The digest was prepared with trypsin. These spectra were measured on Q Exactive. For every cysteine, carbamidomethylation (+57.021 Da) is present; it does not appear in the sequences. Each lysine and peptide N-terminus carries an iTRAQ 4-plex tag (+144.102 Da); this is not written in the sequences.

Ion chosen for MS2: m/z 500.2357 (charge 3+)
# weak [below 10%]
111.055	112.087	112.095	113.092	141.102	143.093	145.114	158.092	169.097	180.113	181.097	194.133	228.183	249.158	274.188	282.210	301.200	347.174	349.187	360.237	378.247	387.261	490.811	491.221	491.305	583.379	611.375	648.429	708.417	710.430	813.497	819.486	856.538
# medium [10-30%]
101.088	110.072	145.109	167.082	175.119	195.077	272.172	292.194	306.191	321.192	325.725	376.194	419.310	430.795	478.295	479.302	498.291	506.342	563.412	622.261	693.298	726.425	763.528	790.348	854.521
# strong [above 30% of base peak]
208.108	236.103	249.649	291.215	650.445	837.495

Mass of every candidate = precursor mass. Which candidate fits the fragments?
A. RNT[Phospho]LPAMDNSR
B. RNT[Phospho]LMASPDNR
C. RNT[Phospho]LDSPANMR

Answer: A

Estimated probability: 0.99
Identified fragments: Imm-R-NH3 = 112.087; tag ion = 145.109; y1-NH3 = 158.092; y1 = 175.119; b3-H3PO4++ = 249.649; b4-H3PO4++ = 306.191; y3 = 376.194; a2 = 387.261; y4 = 491.221; b3-H3PO4 = 498.291; b4-H3PO4 = 611.375; y5 = 622.261; y6 = 693.298; y7 = 790.348